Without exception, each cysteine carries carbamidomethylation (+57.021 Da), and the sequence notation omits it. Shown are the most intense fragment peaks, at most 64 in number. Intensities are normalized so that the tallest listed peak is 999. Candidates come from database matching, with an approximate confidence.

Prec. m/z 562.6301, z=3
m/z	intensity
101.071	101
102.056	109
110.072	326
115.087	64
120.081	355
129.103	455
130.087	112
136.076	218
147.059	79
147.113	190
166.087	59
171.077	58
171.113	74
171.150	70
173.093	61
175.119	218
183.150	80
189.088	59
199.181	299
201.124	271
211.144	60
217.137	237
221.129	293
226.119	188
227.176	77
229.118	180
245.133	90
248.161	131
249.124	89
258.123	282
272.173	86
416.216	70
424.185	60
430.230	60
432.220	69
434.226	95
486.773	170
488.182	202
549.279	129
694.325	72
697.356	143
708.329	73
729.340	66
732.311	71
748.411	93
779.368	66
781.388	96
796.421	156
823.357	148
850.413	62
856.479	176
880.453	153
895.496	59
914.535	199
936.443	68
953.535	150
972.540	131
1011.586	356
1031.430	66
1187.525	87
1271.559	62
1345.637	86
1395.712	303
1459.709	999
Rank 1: LLPQM(ox)DPAELKGETK, very likely
Modified residues: oxidation on M5; Theoretical neutral mass: 1684.8706 Da; Error: -1.2 ppm; Intensity explained: 36%; Backbone bonds with an ion: 5 of 14; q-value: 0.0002; Order taken from the database: P3-D6, P7-K11, G12-E13
Assigned peaks:
1459.709 → y13
129.103 → y1-H2O
1395.712 → y13-CH4SO
199.181 → a2
488.182 → internal PQM(ox)D
147.113 → y1
486.773 → y9++
972.540 → y9
248.161 → y2
130.087 → y1-NH3
102.056 → immonium E
101.071 → immonium Q
434.226 → y4
1345.637 → y12-NH3
227.176 → b2
416.216 → y4-H2O

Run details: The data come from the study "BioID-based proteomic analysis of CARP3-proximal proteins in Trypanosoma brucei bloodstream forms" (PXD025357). The sample analysed here came from Trypanosoma brucei. Sample conditions: material: cells; time: bloodstream form. Digestion enzyme: trypsin. Which instrument? Q Exactive. Note that fragments of known charge are reported as if singly charged.